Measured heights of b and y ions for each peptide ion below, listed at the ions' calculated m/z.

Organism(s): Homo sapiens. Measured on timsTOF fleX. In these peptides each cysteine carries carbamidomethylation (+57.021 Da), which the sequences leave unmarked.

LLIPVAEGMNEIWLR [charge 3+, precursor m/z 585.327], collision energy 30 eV
716.409 : 206 (y5),
793.482 : 175 (b8),
830.452 : 746 (y6),
924.522 : 190 (b9),
961.492 : 905 (y7),
1018.514 : 365 (y8),
1167.608 : 1000 (b11)

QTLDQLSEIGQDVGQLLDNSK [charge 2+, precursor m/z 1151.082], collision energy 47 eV
874.463 : 108 (y8),
915.442 : 333 (b8),
973.531 : 480 (y9),
1028.526 : 1000 (b9),
1088.558 : 696 (y10),
1216.617 : 343 (y11)

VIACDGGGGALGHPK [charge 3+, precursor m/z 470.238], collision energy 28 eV
616.276 : 128 (b6),
673.297 : 436 (b7),
793.432 : 385 (y9),
850.453 : 1000 (y10),
965.480 : 808 (y11),
1125.511 : 385 (y12)

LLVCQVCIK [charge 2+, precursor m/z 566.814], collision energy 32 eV
647.354 : 444 (y5),
807.385 : 292 (y6),
906.454 : 514 (y7),
986.516 : 1000 (b8),
1019.538 : 903 (y8)

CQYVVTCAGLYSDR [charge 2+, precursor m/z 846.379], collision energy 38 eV
710.347 : 461 (y6),
911.375 : 321 (b7),
941.415 : 590 (y8),
982.412 : 474 (b8),
1042.462 : 1000 (y9),
1141.531 : 808 (y10),
1240.599 : 308 (y11)

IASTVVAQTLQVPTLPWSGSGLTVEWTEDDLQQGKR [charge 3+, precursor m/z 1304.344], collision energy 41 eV
871.488 : 359 (b9),
909.455 : 641 (y15++),
984.572 : 308 (b10),
1112.631 : 615 (b11),
1211.699 : 1000 (b12)